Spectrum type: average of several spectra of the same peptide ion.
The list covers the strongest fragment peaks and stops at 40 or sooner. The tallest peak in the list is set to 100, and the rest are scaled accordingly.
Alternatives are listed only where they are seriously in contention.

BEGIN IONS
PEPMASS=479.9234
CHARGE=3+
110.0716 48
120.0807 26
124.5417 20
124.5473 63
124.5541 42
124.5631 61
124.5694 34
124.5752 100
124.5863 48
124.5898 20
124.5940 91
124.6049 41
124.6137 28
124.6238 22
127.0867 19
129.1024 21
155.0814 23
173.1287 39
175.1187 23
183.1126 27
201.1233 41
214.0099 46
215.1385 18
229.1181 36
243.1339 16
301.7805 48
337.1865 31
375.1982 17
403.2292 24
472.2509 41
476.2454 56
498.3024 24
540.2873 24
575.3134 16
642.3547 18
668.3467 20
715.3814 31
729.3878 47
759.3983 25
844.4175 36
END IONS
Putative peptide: RVSELGQGAHVER - 99%
Elemental formula: C59H100N22O20
Protein: Acetolactate synthase isozyme 3 small subunit (ilvH, P00894)
Location: 72-84
Species: Escherichia coli
Residues whose order the peaks leave open: R1-E4, L5-G6, G8-A9, V11-E12
Annotation:
m/z 110.0716: imm(H)
m/z 472.2509: b4
m/z 120.0807: b2-NH3²⁺
m/z 403.2292: y3
m/z 540.2873: y4
m/z 175.1187: y1
m/z 668.3467: y6
m/z 642.3547: b6

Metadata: The biological material was derived from Escherichia coli. Fragmentation | HCD.